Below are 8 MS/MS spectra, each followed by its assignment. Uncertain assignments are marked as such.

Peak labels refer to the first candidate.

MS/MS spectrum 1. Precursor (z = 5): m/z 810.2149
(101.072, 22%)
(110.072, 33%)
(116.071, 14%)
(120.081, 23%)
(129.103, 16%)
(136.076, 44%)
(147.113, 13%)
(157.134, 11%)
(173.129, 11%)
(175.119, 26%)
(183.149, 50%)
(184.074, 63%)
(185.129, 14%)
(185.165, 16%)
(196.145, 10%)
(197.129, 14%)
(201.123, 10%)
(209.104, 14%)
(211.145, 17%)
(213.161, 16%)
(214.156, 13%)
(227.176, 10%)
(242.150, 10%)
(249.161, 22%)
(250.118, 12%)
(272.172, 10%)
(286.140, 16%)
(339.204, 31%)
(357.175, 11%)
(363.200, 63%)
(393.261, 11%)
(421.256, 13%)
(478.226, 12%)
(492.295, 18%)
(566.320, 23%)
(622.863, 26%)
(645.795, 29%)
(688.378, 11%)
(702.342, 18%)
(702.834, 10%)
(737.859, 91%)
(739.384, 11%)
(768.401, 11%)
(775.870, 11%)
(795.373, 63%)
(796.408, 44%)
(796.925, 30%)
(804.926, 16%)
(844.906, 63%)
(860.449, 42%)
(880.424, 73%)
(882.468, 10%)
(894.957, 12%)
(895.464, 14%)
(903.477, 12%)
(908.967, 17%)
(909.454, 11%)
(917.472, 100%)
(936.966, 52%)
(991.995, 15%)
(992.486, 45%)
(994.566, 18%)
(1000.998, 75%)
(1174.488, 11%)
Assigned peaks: b16++ 917.472, y13++ 737.859, y18++ 1000.998, y16++ 880.424, y15++ 844.906, y3+ 363.200, y14++ 795.373, y17++ 936.966, int. PI-CO 183.149, y18-NH3++ 992.486, b15++ 860.449, H immonium 110.072, int. PIQ 339.204, y11++ 645.795, b11++ 622.863, y1+ 175.119, F immonium 120.081, b10++ 566.320, Q immonium 101.072, b9+ 994.566, y12++ 702.342, b5+ 492.295, int. PI 211.145, b16-NH3++ 908.967, b2+ 213.161, int. AVD 286.140, a2+ 185.165, y18-H2O++ 991.995, int. AH 209.104, int. IA 185.129, int. IQ-CO 214.156, b4+ 421.256, y4+ 478.226, b12++ 688.378, b7+ 768.401, int. IA-CO 157.134, y10-NH3+ 1174.488, a4+ 393.261, int. AVDA 357.175, int. IQ 242.150, int. II 227.176
Best hit: IVAHAFEIIHLMTDQNPIQIAVDAIVNC(+57.02)GPREDSTR selected as M+3, 0.95
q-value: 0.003

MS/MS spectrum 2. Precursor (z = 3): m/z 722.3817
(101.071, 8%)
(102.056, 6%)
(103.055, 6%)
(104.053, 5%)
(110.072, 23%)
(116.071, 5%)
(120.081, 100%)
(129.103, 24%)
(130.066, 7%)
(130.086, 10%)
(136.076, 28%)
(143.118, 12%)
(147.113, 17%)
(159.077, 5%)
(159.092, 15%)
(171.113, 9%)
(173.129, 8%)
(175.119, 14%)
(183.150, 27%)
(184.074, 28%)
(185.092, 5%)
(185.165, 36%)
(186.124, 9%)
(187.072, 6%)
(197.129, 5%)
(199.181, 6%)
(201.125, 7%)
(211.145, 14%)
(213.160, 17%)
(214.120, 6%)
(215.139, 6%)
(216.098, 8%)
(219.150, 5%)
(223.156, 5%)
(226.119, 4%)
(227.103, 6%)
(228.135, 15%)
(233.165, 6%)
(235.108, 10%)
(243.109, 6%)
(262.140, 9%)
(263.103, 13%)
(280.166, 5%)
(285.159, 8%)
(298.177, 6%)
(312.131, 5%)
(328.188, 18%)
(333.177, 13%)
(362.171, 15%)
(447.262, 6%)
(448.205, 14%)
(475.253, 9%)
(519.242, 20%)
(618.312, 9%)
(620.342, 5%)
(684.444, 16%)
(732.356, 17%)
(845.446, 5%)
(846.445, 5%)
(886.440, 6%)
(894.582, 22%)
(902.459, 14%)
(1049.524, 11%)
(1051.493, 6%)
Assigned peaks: F immonium 120.081, a2+ 185.165, int. PL-CO 183.150, y1-H2O+ 129.103, y5+ 519.242, b3+ 328.188, b2+ 213.160, y1+ 147.113, y7+ 732.356, int. VDF 362.171, int. VQ 228.135, y4+ 448.205, int. PL 211.145, y9+ 902.459, int. DF 263.103, y3+ 333.177, int. GL-CO 143.118, y10+ 1049.524, y1-NH3+ 130.086, int. DF-CO 235.108, y6+ 618.312, b4+ 475.253, int. NV-CO 186.124, y2+ 262.140, int. GL 171.113, Q immonium 101.071, int. QN 243.109, int. AD 187.072, int. NV 214.120, b8-NH3+ 886.440, int. SPL 298.177, a4+ 447.262, int. SP 185.092, int. AD-CO 159.077, int. SPL-H2O 280.166
Best hit: LVDFVQNSPLFGLNVADADK selected as M+3, 0.90; alternatively LVDFVQN(+0.98)SPLFGLNVADADK selected as M+2, 0.05
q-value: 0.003

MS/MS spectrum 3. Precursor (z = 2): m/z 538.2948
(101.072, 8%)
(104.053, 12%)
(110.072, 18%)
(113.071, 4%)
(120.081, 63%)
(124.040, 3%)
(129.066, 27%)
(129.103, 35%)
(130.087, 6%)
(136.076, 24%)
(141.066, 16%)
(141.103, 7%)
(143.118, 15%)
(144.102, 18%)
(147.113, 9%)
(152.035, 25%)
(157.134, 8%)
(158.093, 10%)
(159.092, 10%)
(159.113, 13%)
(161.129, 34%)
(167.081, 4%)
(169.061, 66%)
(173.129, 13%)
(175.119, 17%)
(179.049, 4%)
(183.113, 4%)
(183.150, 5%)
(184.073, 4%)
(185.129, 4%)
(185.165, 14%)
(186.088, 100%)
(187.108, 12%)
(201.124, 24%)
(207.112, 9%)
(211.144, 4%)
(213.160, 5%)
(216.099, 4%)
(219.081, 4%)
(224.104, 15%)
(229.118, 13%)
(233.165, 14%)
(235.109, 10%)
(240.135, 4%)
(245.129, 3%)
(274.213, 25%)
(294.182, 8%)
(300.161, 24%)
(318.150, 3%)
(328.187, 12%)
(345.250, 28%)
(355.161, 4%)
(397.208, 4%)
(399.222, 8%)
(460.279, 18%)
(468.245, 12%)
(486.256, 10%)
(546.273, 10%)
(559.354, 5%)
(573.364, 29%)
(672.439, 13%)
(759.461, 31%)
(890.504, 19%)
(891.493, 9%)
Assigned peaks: no ion series assigned
Best hit: not identified

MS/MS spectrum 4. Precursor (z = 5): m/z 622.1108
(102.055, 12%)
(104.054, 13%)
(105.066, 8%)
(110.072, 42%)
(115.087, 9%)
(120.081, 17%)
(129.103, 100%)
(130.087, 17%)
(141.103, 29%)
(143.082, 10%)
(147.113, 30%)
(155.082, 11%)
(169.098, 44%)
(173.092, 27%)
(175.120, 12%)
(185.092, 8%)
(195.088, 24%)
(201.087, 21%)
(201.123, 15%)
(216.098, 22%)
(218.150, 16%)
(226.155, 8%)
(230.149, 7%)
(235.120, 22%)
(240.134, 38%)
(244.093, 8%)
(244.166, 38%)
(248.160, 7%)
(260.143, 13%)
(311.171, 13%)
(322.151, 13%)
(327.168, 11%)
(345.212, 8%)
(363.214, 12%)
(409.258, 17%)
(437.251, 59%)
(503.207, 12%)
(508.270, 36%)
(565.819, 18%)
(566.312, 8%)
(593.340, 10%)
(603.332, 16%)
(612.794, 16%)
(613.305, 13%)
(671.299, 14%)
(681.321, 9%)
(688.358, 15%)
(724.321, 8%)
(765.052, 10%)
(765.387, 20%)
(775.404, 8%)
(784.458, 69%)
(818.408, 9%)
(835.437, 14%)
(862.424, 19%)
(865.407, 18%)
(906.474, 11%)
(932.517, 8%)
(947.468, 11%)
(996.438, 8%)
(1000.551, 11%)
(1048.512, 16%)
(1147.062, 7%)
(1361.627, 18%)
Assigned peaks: y1-H2O+ 129.103, H immonium 110.072, int. PAA 240.134, y1+ 147.113, a2+ 173.092, b2+ 201.087, y21+++ iso1 765.387, y15++ 862.424, y12+ 1361.627, y1-NH3+ 130.087, F immonium 120.081, y2+ 218.150, y2-NH3+ 201.123, y6+ 688.358, y7+ 835.437, b7+ 671.299, int. PAAA 311.171, E immonium 102.055, b5+ 503.207, int. KPH 363.214, y8+ 906.474, int. SPAA 327.168, y21+++ 765.052, y12++ 681.321, y7-NH3+ 818.408, b8-H2O+ 724.321, y21++ 1147.062
Best hit: AESQSPAAAPAATTKPHKPDQDAFNENLAK selected as M+1, 0.90
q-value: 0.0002

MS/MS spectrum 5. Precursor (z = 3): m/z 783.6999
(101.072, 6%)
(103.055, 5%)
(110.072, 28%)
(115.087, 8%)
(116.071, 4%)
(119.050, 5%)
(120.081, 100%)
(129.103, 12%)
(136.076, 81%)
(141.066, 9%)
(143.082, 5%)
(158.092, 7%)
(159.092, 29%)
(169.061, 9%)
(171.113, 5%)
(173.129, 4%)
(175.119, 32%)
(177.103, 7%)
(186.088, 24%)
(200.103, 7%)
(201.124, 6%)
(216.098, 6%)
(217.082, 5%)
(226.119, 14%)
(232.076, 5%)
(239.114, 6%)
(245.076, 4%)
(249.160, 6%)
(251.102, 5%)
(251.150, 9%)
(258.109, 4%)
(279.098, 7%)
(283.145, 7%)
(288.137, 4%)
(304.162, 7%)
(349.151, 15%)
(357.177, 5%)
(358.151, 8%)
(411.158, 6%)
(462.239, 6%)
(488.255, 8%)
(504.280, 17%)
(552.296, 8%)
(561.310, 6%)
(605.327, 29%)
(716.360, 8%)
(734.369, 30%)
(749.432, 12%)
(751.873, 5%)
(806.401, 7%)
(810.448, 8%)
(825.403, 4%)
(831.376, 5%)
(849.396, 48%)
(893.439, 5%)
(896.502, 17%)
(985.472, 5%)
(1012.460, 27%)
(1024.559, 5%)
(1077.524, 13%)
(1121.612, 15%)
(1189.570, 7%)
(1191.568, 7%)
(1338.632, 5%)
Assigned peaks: F immonium 120.081, Y immonium 136.076, y7+ 849.396, y1+ 175.119, y6+ 734.369, y5+ 605.327, H immonium 110.072, y8+ 1012.460, b2+ 186.088, y4+ 504.280, b3+ 349.151, int. IH 251.150, b2-NH3+ 169.061, y6-H2O+ 716.360, int. YD 279.098, y2+ 304.162, b11+ 1189.570, a2+ 158.092, int. HT 239.114, int. SL 201.124, b4+ 462.239, b9+ 985.472, int. YD-CO 251.102, int. DE-CO 217.082, int. SL-CO 173.129, int. DE 245.076
Best hit: ANYIIHTGDFGFYDETSLER selected as M+1, 0.99
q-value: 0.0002

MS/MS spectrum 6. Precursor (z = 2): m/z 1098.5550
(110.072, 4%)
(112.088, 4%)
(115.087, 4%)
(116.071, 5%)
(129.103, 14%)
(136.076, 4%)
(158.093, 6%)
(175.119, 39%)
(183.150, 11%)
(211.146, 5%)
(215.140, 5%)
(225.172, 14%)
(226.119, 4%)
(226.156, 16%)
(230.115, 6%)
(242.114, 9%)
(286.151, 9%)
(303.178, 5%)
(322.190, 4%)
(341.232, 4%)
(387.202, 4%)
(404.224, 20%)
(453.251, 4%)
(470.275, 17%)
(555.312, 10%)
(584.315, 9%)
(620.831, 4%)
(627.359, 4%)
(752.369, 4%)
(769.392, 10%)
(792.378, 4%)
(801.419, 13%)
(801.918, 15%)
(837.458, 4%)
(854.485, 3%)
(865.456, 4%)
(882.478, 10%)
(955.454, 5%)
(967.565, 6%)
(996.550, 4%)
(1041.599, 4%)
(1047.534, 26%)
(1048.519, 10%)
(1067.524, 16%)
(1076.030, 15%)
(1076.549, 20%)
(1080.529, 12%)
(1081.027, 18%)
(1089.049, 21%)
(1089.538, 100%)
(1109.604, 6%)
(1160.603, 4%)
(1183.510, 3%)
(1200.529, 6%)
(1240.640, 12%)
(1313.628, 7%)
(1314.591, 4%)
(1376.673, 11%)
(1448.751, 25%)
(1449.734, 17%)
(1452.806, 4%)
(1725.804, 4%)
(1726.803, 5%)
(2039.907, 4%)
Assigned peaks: precursor-NH3++ 1089.538, y1+ 175.119, precursor-H2O++ 1089.049, y3+ 404.224, b4+ 470.275, b11+ 1240.640, b7+ 769.392, b8+ 882.478, b10++ 555.312, b5+ 584.315, y2-NH3+ 286.151, y11+ 1313.628, b10+ 1109.604, y10+ 1200.529, y1-NH3+ 158.093, int. TQ 230.115, y8+ 955.454, y15+ iso1 1726.803, y2+ 303.178, R-NH3 immonium 112.088, b11++ 620.831, Y immonium 136.076, b8-NH3+ 865.456, b4-NH3+ 453.251, b3+ 341.232, y7+ 792.378, b7-NH3+ 752.369, y3-NH3+ 387.202, y15+ 1725.804, a8+ 854.485, y10-NH3+ 1183.510
Best hit: RLAENANIINMYGTTETQR selected as M+1, 0.99
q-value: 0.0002

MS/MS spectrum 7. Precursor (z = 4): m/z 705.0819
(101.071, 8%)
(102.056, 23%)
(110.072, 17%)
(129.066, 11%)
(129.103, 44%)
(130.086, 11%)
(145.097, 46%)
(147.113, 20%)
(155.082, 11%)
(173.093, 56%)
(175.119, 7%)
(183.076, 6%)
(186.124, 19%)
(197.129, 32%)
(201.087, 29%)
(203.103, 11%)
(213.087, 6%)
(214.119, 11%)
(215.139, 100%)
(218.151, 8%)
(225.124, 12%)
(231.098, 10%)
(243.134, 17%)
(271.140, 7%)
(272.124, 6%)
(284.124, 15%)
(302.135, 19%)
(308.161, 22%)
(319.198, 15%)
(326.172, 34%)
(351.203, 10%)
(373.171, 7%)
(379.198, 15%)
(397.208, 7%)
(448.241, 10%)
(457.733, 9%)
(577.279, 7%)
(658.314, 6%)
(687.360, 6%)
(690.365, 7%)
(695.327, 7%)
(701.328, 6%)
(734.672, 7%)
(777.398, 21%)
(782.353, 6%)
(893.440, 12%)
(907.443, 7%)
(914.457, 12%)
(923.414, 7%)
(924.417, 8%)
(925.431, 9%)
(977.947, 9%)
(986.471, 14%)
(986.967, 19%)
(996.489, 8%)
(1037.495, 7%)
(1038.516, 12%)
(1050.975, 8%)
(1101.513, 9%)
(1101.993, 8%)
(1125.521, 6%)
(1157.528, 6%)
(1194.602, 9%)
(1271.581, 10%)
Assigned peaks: a2+ 215.139, int. TA 173.093, int. TA-CO 145.097, y1-H2O+ 129.103, b3-H2O+ 326.172, int. AE 201.087, a1+ 102.056, y7+ 777.398, y1+ 147.113, int. GK 186.124, int. TAE 302.135, y19++ iso1 986.967, H immonium 110.072, b2+ 243.134, y3+ 319.198, int. TAE-H2O 284.124, y19++ 986.471, b2-H2O+ 225.124, y17++ 893.440, y8+ 914.457, int. TE-CO 203.103, int. TA-H2O 155.082, y1-NH3+ 130.086, int. TE 231.098, y12+ 1271.581, y4+ 448.241, y8++ 457.733, y19-NH3++ 977.947, y21++ 1101.513, y2+ 218.151, y20++ 1050.975, y21+++ 734.672, y5+ 577.279, y6+ 690.365, b4-H2O+ 397.208, int. TAEA 373.171, y11+ 1157.528, int. AE-H2O 183.076, int. AEA 272.124, int. TE-H2O 213.087
Best hit: EITAEATEGESGKLENGGEHSLEETAK selected as M+1, 0.99
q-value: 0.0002

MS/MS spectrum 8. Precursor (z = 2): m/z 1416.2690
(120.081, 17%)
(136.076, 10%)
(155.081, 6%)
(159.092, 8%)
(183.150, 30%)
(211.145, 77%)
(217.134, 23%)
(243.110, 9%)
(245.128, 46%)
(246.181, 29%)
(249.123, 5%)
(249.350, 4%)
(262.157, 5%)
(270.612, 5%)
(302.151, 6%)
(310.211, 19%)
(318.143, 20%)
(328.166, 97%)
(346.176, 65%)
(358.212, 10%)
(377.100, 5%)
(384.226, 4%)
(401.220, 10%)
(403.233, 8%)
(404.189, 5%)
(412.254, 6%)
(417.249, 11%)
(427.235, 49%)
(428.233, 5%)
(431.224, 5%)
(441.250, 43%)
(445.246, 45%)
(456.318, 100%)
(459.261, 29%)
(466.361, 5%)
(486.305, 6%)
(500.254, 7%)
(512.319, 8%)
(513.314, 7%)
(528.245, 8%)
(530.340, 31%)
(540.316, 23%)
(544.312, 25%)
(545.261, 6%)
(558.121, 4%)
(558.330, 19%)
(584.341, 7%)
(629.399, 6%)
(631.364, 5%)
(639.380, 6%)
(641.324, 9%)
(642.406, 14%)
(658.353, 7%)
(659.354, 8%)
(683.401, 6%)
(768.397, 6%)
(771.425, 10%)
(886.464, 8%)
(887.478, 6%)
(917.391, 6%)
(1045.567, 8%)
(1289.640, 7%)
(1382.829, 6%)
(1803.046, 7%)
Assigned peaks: y4+ 456.318, int. PFT-H2O 328.166, b2+ 211.145, int. PFT 346.176, int. PFTV 445.246, b4-H2O+ 441.250, a2+ 183.150, b4+ 459.261, y2+ 246.181, int. PFTVV 544.312, b5-H2O+ 540.316, int. PGY 318.143, int. PLV 310.211, b5+ 558.330, F immonium 120.081, y5+ 642.406, b3+ 358.212, Y immonium 136.076, W immonium 159.092, int. PGYINL iso1 659.354, int. PGYINL 658.353, b6-H2O+ 639.380
Best hit: LPFTVVN(+0.98)GAPGYINLLDAFNAWPLVK selected as M+1, 0.50; alternatively LPFTVVNGAPGYINLLDAFNAWPLVK selected as M+2, 0.25; alternatively LPFTVVNGAPGYIN(+0.98)LLDAFNAWPLVK selected as M+1, 0.10

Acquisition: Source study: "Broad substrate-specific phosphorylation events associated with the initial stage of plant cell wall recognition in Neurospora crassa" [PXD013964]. The sample analysed here came from Neurospora crassa. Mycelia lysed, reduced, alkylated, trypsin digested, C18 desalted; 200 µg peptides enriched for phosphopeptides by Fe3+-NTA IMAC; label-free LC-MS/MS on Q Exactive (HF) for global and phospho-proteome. Recorded for this sample: strain: FGSC 2489; genotype: wild type; medium: Vogel's salts, pre-grown on 2% sucrose; treatment: D-galacturonic acid + L-rhamnose; dose: 1 mM each; time: 2 minute. Digestion of the proteins employed trypsin.